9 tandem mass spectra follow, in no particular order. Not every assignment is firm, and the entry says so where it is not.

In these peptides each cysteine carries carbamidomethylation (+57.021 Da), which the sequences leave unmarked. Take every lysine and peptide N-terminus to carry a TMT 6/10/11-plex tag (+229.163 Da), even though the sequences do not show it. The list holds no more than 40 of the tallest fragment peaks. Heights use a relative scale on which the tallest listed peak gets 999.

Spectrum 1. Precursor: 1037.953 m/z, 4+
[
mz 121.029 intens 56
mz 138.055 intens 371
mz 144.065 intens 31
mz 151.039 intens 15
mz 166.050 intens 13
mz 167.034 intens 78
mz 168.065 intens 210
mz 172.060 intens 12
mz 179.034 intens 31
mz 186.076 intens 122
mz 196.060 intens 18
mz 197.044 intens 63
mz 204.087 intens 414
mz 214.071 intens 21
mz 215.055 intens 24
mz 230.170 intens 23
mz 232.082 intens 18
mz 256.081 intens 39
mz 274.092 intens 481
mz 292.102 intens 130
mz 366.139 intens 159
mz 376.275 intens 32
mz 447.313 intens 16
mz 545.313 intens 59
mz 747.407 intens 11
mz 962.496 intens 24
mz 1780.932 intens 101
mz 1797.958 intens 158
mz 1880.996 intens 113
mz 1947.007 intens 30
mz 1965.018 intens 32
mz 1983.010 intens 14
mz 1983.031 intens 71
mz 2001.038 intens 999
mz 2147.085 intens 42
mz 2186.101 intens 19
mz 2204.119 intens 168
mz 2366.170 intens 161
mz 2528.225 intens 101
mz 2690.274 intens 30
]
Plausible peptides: {"LSDTTSQSN[Glycan:HexNAc4Hex5Fuc1NeuAc2]STAK": "fairly confident"}
Formula: C158[13C]8H276N24[15N]2O94 | Matched intensity: 83% | Cleavages seen: 5 of 12 | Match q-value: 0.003 | Protein match: Laminin subunit beta-1 (LAMB1, P07942) | Species: Homo sapiens | Stretches of unproven order: L1-D3, S6-Q7, S8-T11
Peak identities: 376.275 (y1) | 447.313 (y2) | 545.313 (b3) | 747.407 (b5) | 962.496 (b7) | 138.055 (HexNAc fragment) | 144.065 (HexNAc fragment) | 168.065 (HexNAc-2H2O) | 186.076 (HexNAc-H2O) | 204.087 (HexNAc) | 274.092 (NeuAc-H2O) | 292.102 (NeuAc) | 366.139 (HexHexNAc) | 1797.958 (Y0) | 2001.038 (Y1) | 2147.085 (Y1+Fuc) | 2204.119 (Y2) | 2366.170 (Y3) | 2528.225 (Y4) | 2690.274 (Y5) | 230.170 (cleaved tag)

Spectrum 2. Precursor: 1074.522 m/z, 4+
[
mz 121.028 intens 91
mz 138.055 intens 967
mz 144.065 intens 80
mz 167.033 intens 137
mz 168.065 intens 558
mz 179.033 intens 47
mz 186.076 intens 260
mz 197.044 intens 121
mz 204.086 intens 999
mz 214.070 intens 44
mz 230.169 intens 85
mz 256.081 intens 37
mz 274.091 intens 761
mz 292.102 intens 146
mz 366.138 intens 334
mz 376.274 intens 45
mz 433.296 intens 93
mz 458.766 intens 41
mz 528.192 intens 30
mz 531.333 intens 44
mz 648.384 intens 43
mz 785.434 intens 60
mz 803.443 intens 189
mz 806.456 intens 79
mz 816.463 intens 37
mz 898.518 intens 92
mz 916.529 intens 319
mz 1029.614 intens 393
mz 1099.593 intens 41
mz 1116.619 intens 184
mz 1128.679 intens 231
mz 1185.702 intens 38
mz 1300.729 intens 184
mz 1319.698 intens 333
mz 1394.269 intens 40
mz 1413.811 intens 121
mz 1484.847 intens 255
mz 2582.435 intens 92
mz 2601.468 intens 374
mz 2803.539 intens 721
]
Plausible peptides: no peptide assigned

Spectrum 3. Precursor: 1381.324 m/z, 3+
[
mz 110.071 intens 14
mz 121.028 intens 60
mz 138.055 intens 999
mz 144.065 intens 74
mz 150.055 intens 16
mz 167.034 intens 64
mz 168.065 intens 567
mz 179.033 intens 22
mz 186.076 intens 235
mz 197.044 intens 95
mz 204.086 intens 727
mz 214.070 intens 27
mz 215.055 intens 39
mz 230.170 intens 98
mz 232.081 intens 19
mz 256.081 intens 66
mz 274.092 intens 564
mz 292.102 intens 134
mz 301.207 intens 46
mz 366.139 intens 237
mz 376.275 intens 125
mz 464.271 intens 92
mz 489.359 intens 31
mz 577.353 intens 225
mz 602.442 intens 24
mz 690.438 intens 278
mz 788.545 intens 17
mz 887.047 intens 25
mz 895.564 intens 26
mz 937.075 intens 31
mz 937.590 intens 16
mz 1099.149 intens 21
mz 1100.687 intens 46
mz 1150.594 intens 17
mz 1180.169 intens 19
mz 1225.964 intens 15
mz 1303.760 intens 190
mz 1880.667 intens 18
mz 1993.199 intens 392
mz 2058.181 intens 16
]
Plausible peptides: {"AYLLPNTSVIIK with an N-glycan of about 2352 Da, composition not settled": "fairly confident"}
Peak identities: 376.275 (y1) | 489.359 (y2) | 602.442 (y3) | 788.545 (y5) | 1100.687 (y8) | 301.207 (b1) | 464.271 (b2) | 577.353 (b3) | 690.438 (b4) | 138.055 (HexNAc fragment) | 144.065 (HexNAc fragment) | 168.065 (HexNAc-2H2O) | 186.076 (HexNAc-H2O) | 204.086 (HexNAc) | 274.092 (NeuAc-H2O) | 292.102 (NeuAc) | 366.139 (HexHexNAc) | 895.564 (Y0(2+)) | 1993.199 (Y1) | 230.170 (cleaved tag)

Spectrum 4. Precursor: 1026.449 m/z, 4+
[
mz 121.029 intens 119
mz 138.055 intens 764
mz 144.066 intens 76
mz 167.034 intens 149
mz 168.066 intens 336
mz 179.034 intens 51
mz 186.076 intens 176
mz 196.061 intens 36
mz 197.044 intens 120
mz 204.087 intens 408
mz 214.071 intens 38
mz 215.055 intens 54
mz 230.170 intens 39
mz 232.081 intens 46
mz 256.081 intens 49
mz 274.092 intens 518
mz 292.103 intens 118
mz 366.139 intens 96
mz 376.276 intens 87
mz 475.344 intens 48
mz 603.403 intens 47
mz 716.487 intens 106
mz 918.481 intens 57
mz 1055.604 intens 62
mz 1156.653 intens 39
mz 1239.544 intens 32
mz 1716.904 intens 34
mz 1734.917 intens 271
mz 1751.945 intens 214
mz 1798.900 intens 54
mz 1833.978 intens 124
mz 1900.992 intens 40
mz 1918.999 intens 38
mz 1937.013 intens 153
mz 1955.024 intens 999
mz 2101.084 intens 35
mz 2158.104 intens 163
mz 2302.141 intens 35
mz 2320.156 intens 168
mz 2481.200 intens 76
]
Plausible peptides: {"DN[Glycan:HexNAc4Hex5Fuc1NeuAc2]HTHSDIQVK": "fairly confident"}
Formula: C159[13C]8H270N26[15N]2O89 | Matched intensity: 74% | Cleavages seen: 6 of 10 | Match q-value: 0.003 | Protein match: 5'-3' exonuclease PLD3 (PLD3, Q8IV08) | Species: Homo sapiens | Stretches of unproven order: D1-H3, H5-D7
Peak identities: 376.276 (y1) | 475.344 (y2) | 603.403 (y3) | 716.487 (y4) | 1055.604 (y7) | 1156.653 (y8) | 138.055 (HexNAc fragment) | 144.066 (HexNAc fragment) | 168.066 (HexNAc-2H2O) | 186.076 (HexNAc-H2O) | 204.087 (HexNAc) | 274.092 (NeuAc-H2O) | 292.103 (NeuAc) | 366.139 (HexHexNAc) | 1751.945 (Y0) | 1955.024 (Y1) | 2101.084 (Y1+Fuc) | 2158.104 (Y2) | 2320.156 (Y3) | 230.170 (cleaved tag)

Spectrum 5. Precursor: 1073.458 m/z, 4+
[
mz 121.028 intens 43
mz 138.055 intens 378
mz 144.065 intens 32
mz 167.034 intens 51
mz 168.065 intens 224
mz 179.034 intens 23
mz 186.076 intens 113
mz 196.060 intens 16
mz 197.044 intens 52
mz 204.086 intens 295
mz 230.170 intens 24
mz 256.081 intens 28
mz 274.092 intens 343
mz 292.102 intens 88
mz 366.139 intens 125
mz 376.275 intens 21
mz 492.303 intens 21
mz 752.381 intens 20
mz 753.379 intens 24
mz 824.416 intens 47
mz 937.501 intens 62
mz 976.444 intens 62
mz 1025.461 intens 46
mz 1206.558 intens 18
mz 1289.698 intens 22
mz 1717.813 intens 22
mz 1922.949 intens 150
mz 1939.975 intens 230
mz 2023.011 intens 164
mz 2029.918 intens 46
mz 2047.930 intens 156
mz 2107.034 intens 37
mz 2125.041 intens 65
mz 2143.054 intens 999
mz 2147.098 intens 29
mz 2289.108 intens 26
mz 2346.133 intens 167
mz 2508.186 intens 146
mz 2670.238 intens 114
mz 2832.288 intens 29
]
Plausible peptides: {"YVTCAIHN[Glycan:HexNAc4Hex5Fuc1NeuAc2]CSEK": "fairly confident"}
Formula: C167[13C]8H282N26[15N]2O90S2 | Matched intensity: 77% | Cleavages seen: 6 of 11 | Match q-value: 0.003 | Protein match: VPS10 domain-containing receptor SorCS2 (SORCS2, Q96PQ0) | Species: Homo sapiens | Stretches of unproven order: Y1-V2, T3-C4, H7-N8, C9-E11
Peak identities: 376.275 (y1) | 752.381 (y4) | 492.303 (b2) | 753.379 (b4) | 824.416 (b5) | 937.501 (b6) | 138.055 (HexNAc fragment) | 144.065 (HexNAc fragment) | 168.065 (HexNAc-2H2O) | 186.076 (HexNAc-H2O) | 204.086 (HexNAc) | 274.092 (NeuAc-H2O) | 292.102 (NeuAc) | 366.139 (HexHexNAc) | 1939.975 (Y0) | 2143.054 (Y1) | 2289.108 (Y1+Fuc) | 2346.133 (Y2) | 2508.186 (Y3) | 2670.238 (Y4) | 2832.288 (Y5) | 230.170 (cleaved tag)

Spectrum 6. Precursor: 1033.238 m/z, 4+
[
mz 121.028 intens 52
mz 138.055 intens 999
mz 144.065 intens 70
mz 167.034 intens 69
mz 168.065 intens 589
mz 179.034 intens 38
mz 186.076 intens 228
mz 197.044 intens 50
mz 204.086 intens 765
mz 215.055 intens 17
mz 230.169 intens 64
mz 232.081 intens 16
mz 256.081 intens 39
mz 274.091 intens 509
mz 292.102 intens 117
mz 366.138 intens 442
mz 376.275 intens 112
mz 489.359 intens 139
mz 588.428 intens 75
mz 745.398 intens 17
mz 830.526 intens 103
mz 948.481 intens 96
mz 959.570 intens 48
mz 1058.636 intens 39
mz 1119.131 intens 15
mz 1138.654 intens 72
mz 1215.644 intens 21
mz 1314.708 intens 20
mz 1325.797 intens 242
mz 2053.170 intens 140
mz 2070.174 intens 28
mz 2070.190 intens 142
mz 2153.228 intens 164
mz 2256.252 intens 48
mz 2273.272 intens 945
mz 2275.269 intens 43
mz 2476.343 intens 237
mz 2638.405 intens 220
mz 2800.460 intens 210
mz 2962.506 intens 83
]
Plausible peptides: {"ANTTQPGIVEGGQVLK, glycosylated (about 2060 Da of glycan, composition uncertain)": "fairly confident"}
Peak identities: 376.275 (y1) | 489.359 (y2) | 588.428 (y3) | 830.526 (y6) | 959.570 (y7) | 1058.636 (y8) | 1325.797 (y11) | 745.398 (b5) | 138.055 (HexNAc fragment) | 144.065 (HexNAc fragment) | 168.065 (HexNAc-2H2O) | 186.076 (HexNAc-H2O) | 204.086 (HexNAc) | 274.091 (NeuAc-H2O) | 292.102 (NeuAc) | 366.138 (HexHexNAc) | 2070.190 (Y0) | 2273.272 (Y1) | 2476.343 (Y2) | 2638.405 (Y3) | 2800.460 (Y4) | 2962.506 (Y5) | 230.169 (cleaved tag)

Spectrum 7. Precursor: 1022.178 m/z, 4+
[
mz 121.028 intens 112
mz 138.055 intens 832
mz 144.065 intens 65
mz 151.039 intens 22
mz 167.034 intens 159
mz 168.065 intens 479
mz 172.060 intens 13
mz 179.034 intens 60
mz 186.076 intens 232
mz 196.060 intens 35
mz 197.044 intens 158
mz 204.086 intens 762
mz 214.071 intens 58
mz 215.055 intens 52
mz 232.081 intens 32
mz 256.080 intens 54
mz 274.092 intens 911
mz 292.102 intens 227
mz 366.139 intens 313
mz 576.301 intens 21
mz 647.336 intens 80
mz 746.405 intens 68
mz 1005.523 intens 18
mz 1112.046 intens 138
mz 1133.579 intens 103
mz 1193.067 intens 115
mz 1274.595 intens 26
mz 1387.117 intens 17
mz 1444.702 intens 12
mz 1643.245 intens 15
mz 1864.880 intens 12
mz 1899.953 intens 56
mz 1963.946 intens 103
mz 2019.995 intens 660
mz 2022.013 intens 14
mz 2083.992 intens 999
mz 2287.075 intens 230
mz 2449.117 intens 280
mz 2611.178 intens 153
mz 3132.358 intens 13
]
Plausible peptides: {"SCVAVTSAQPQN[Glycan:HexNAc4Hex5NeuAc2]M[Oxidation]SR": "fairly confident"}
Formula: C156[13C]4H266N29[15N]O88S2 | Matched intensity: 75% | Cleavages seen: 5 of 14 | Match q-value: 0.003 | Protein match: Plexin-B2 (PLXNB2, O15031) | Species: Homo sapiens | Stretches of unproven order: S1-V3, T6-A8, P10-R15
Peak identities: 576.301 (b3) | 647.336 (b4) | 746.405 (b5) | 1005.523 (b8) | 1133.579 (b9) | 138.055 (HexNAc fragment) | 144.065 (HexNAc fragment) | 168.065 (HexNAc-2H2O) | 186.076 (HexNAc-H2O) | 204.086 (HexNAc) | 274.092 (NeuAc-H2O) | 292.102 (NeuAc) | 366.139 (HexHexNAc) | 1387.117 (Y5(2+)) | 2083.992 (Y1) | 2287.075 (Y2) | 2449.117 (Y3) | 2611.178 (Y4)

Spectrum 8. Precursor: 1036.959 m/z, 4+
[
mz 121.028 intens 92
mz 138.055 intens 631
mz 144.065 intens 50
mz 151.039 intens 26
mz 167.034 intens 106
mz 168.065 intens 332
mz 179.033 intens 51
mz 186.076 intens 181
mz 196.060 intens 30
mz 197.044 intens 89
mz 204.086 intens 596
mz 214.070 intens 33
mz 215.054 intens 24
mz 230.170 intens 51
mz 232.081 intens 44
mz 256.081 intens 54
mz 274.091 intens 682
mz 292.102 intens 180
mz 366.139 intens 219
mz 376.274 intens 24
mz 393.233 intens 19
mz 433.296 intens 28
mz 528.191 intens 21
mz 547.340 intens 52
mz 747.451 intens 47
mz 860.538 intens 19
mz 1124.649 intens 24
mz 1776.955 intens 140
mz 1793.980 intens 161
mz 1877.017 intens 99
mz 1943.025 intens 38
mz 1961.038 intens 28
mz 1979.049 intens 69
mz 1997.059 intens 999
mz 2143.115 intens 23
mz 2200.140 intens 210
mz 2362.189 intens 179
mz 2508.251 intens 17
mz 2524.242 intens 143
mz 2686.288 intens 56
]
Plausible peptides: {"YYN[Glycan:HexNAc4Hex5Fuc1NeuAc2]YTLSINGK": "fairly confident"}
Formula: C168[13C]8H276N22[15N]2O88 | Matched intensity: 84% | Cleavages seen: 7 of 10 | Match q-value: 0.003 | Protein match: N-acetylglucosamine-6-sulfatase (GNS, P15586) | Species: Homo sapiens | Stretches of unproven order: Y2-N3, Y4-T5, S7-I8
Peak identities: 376.274 (y1) | 433.296 (y2) | 547.340 (y3) | 747.451 (y5) | 860.538 (y6) | 1124.649 (y8) | 393.233 (b1) | 138.055 (HexNAc fragment) | 144.065 (HexNAc fragment) | 168.065 (HexNAc-2H2O) | 186.076 (HexNAc-H2O) | 204.086 (HexNAc) | 274.091 (NeuAc-H2O) | 292.102 (NeuAc) | 366.139 (HexHexNAc) | 528.191 (Hex2HexNAc) | 1793.980 (Y0) | 1997.059 (Y1) | 2143.115 (Y1+Fuc) | 2200.140 (Y2) | 2362.189 (Y3) | 2524.242 (Y4) | 2686.288 (Y5) | 230.170 (cleaved tag)

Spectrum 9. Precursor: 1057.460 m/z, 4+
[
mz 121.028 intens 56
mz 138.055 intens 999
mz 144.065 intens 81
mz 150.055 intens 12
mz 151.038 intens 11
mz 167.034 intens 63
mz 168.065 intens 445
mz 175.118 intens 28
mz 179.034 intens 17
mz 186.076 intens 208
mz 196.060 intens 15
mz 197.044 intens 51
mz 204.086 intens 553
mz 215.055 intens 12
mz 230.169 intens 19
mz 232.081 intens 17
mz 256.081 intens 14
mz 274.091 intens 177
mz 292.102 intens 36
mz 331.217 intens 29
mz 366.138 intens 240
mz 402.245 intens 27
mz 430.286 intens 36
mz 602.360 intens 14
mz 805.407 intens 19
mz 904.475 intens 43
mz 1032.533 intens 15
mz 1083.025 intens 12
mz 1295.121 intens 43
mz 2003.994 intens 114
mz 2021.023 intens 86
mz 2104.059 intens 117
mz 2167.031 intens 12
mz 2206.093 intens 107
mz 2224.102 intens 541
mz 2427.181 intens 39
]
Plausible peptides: {"TVSCQVQN[Glycan:HexNAc4Hex5NeuAc2]GSETVVQR with an M+1 precursor": "fairly confident"}
Formula: C163[13C]4H278N31[15N]O91S | Matched intensity: 85% | Cleavages seen: 8 of 15 | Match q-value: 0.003 | Protein match: Collagen alpha-1(XXVI) chain (COL26A1, Q96A83) | Species: Homo sapiens | Stretches of unproven order: S3-Q5, N8-E11, T12-V13, V14-Q15
Peak identities: 175.118 (y1) | 402.245 (y3) | 602.360 (y5) | 331.217 (b1) | 430.286 (b2) | 805.407 (b5) | 904.475 (b6) | 1032.533 (b7) | 138.055 (HexNAc fragment) | 144.065 (HexNAc fragment) | 168.065 (HexNAc-2H2O) | 186.076 (HexNAc-H2O) | 204.086 (HexNAc) | 274.091 (NeuAc-H2O) | 292.102 (NeuAc) | 366.138 (HexHexNAc) | 1295.121 (Y3(2+)) | 2021.023 (Y0) | 2224.102 (Y1) | 2427.181 (Y2) | 230.169 (cleaved tag)

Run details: The sample originates from Homo sapiens. Urea lysis, reduction/alkylation, trypsin digestion, TMT 10-plex labelling, high-pH reversed-phase fractionation (24 global, 12 Fe3+-IMAC phospho fractions), nano C18 LC on Q Exactive, data-dependent HCD top 12. Proteolysis: trypsin. Instrument = Q Exactive. Fragment peaks have been charge-reduced to 1+ wherever their charge could be determined.